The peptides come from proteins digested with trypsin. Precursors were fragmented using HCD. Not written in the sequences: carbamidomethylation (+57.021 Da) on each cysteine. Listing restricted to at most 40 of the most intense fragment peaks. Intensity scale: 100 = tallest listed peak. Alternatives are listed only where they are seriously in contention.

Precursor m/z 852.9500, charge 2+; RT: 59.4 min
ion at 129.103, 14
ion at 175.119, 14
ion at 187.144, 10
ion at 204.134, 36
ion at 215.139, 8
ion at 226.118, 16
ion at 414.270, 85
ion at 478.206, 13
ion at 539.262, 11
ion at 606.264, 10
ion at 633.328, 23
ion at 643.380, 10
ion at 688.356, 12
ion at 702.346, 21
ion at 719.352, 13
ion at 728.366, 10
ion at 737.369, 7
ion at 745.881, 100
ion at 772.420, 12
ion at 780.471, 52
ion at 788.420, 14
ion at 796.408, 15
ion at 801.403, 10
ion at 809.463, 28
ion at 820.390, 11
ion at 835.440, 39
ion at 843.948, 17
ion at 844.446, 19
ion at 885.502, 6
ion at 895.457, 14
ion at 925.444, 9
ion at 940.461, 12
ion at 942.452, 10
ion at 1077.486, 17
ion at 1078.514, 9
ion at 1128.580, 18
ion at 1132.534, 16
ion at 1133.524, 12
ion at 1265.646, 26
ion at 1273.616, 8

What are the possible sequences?
LTPQHDQIQ[Deamidated]TQPLGK, 0.90; alternatively LTPQHDQIQTQ[Deamidated]PLGK, 0.05

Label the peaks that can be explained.
y13(2+) (745.881); y4 (414.270); y2 (204.134); y11 (1265.646); y11(2+) (633.328); p-H2O(2+)+i (844.446); y10 (1128.580); p-H2O(2+) (843.948); int PQ (226.118); y14(2+) (796.408); y1-H2O (129.103); int PQHD (478.206); y12-H2O(2+) (688.356); y7 (772.420); b7 (820.390); y6 (643.380); a2 (187.144); int PQHDQ (606.264); b11-H2O (1273.616); b2 (215.139); y13-NH3(2+) (737.369); y8 (885.502)

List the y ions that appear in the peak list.
y2, y4, y6, y7, y8, y10, y11, y13 and y14.